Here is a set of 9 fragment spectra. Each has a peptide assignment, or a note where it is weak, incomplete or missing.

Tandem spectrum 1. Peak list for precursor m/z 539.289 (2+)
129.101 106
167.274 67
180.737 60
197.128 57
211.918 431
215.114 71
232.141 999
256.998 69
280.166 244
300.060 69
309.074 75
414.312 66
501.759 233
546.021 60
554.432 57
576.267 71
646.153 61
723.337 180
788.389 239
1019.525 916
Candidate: KISM(+15.99)QEIGR (prob. 0.35)
Measured neutral mass: 1076.563 Da
Assignments: 232.141: y2; 215.114: y2-NH3

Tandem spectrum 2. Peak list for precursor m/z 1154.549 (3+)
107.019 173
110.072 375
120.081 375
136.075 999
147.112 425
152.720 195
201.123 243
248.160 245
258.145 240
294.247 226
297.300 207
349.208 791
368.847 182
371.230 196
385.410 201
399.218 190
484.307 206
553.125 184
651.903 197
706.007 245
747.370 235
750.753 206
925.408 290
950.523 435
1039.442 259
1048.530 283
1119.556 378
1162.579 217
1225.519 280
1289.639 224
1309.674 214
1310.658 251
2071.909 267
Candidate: none found
Measured neutral mass: 3460.625 Da

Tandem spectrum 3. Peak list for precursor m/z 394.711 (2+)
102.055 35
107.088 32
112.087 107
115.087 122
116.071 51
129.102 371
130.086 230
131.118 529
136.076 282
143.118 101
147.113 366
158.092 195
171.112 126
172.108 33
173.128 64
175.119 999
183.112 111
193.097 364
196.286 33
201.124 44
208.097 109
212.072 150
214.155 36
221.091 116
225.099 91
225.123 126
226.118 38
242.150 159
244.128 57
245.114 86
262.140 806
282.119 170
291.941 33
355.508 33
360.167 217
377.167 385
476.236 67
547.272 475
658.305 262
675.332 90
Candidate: IQAVDDK (prob. 0.98)
Measured neutral mass: 787.407 Da
Assignments: 147.113: y1; 262.140: y2; 377.167: y3; 476.236: y4; 547.272: y5; 675.332: y6; 242.150: b2; 129.102: y1-H2O; 130.086: y1-NH3; 244.128: y2-H2O; 245.114: y2-NH3; 658.305: y6-NH3; 225.123: b2-NH3; 214.155: a2; 143.118: internal AV-CO; 171.112: internal AV

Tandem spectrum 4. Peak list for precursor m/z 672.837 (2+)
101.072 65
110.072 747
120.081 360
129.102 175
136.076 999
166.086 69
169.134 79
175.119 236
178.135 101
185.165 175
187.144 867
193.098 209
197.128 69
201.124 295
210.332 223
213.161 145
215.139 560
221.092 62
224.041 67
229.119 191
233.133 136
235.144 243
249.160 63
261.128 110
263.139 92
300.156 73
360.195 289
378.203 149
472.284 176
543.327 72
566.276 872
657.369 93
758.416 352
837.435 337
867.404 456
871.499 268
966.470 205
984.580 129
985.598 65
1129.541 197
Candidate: unknown
Measured neutral mass: 1343.659 Da

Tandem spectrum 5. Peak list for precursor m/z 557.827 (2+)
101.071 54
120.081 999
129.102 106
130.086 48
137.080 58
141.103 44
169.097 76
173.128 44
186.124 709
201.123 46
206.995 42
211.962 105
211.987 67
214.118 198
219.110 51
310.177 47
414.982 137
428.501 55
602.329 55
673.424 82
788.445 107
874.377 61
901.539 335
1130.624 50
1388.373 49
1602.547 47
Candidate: NVIDNISLVK (prob. 0.90)
Measured neutral mass: 1113.639 Da
Assignments: 673.424: y6; 788.445: y7; 901.539: y8; 214.118: b2; 129.102: y1-H2O; 130.086: y1-NH3; 310.177: b3-NH3; 186.124: a2; 173.128: internal IS-CO; 201.123: internal IS

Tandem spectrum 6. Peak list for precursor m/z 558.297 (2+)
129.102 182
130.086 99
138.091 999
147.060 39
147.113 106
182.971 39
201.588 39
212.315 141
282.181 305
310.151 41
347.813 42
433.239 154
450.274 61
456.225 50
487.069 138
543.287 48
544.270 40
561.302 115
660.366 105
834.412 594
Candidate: no confident match
Measured neutral mass: 1114.579 Da

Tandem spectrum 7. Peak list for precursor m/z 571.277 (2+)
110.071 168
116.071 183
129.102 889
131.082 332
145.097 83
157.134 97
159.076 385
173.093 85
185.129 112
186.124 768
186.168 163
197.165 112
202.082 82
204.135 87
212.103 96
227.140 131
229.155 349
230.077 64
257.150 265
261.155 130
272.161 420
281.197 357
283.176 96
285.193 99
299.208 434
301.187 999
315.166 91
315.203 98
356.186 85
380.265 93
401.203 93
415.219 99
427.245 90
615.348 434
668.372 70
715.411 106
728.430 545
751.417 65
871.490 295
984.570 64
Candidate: no peptide assigned
Measured neutral mass: 1140.539 Da

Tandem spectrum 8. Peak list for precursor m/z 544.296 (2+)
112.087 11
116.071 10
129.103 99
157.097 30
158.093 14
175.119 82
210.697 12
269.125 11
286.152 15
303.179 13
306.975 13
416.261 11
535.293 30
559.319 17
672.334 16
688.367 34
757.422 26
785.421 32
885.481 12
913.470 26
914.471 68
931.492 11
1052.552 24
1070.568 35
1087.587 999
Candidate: (+42.01)-IRESKEQR (prob. 0.50) / IRESK(+42.01)EQR (prob. 0.05)
The fragments leave the site open.
Measured neutral mass: 1086.577 Da
Assignments, taking the likeliest candidate: 175.119: y1; 303.179: y2; 785.421: b6; 913.470: b7; 158.093: y1-NH3; 286.152: y2-NH3; 914.471: y7-H2O; 757.422: a6; 885.481: a7; 535.293: p-H2O(2+); 1087.587: p; 112.087: immonium R-NH3

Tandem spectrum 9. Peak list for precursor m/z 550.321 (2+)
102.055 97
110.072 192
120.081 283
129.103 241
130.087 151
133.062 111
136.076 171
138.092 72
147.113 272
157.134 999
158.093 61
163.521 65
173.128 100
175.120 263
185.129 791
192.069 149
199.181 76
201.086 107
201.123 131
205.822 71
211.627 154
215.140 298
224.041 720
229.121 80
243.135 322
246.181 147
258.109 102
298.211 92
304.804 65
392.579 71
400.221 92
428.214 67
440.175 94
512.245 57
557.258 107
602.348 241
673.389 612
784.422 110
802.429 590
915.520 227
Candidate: unknown
Measured neutral mass: 1098.627 Da

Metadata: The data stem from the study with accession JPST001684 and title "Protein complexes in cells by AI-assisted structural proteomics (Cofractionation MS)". The specimen is from Bacillus subtilis subsp. subtilis str. 168. The enzyme used for digestion was trypsin. The instrument in this experiment was Q Exactive.